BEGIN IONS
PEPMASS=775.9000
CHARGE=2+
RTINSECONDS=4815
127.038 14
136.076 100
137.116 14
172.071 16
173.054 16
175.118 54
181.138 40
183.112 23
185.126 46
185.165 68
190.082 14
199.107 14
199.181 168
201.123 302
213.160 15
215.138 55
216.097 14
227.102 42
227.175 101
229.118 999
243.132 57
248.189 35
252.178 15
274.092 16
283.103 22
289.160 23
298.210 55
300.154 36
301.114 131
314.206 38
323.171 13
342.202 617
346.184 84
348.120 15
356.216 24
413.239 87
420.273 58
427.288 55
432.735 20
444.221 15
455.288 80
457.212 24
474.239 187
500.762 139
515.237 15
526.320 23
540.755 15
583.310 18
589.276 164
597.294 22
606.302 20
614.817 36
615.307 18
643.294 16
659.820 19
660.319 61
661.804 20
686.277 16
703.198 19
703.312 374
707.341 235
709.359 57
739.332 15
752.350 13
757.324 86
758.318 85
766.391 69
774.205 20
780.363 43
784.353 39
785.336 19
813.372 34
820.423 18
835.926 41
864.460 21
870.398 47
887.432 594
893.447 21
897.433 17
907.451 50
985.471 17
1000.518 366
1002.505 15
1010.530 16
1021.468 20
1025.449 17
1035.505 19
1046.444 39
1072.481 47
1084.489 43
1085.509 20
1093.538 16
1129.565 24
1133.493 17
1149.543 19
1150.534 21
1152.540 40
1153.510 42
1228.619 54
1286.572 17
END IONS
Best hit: HGKVEIIANDQGNR (90%)
Monoisotopic mass: 1549.7961 Da
Mass error: -6.9 ppm
Cleavages seen: 9 of 13
Measured neutral mass: 1549.785 Da
Order not fixed by the main ion series: H1-K3, I7-A8, N9-D10
Matched peaks: 175.118 = y1, 289.160 = y2, 346.184 = y3, 474.239 = y4, 703.312 = y6, 887.432 = y8, 444.221 = y8^2+, 1000.518 = y9, 500.762 = y9^2+, 1129.565 = y10, 1228.619 = y11, 614.817 = y11^2+, 457.212 = y4-NH3, 757.324 = y7-NH3, 870.398 = y8-NH3, 606.302 = y11-NH3^2+, 298.210 = internal IIA, 301.114 = internal AND, 342.202 = internal VEI, 356.216 = internal EII, 455.288 = internal VEII

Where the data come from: Species: Homo sapiens. Recorded for this sample: material: cells; time: 32 h chase. Fragmentation was carried out by HCD.